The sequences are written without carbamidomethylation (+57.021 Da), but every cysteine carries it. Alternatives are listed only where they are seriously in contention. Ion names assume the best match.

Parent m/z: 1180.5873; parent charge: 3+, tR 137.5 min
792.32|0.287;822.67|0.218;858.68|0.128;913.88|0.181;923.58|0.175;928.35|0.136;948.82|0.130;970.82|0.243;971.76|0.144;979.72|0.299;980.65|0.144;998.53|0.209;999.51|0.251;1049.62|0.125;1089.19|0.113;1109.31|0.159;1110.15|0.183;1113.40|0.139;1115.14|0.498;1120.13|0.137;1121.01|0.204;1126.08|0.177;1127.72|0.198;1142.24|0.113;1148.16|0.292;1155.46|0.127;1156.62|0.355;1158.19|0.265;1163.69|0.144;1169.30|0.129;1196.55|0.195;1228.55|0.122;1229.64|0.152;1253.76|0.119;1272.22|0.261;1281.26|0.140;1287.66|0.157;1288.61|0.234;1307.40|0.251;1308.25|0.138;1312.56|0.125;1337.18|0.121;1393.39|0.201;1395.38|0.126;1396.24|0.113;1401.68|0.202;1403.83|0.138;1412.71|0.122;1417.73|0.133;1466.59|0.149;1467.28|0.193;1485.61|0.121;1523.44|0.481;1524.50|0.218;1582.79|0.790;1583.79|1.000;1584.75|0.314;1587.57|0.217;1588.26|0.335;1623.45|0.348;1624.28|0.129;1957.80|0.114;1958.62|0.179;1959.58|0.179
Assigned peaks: 928.35 = y8, 999.51 = y9 +A, 1228.55 = y11 +TK, 1582.79 = y15, 1287.66 = b11, 822.67 = b14^2 +EQV, 979.72 = b17^2 +NSL, 1156.62 = b21^2, 1466.59 = b27^2, 1587.57 = b29^2 +LE, 998.53 = b9 or y19^2, 1485.61 = y14 or y27^2
Best match: ISLQEAKDICEEQVNSLPGSITKAGDFLEANY
Confidence: fairly high, 90%
PTMs: only the fixed ones; Elemental formula: C153H243N39O55S; Intensity explained: 22%; Protein's organism: Homo sapiens; Measured neutral mass: 3538.740 Da

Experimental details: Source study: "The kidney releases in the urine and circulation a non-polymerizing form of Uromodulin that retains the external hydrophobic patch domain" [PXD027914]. The sample comes from Homo sapiens. Sample conditions: method: Orbitrap Fusion Lumos, chymotrypsin digest, CID. Proteolytic enzyme: chymotrypsin. The experiment used CID for fragmentation. Low-resolution MS/MS; allow 0.5 m/z on fragment masses.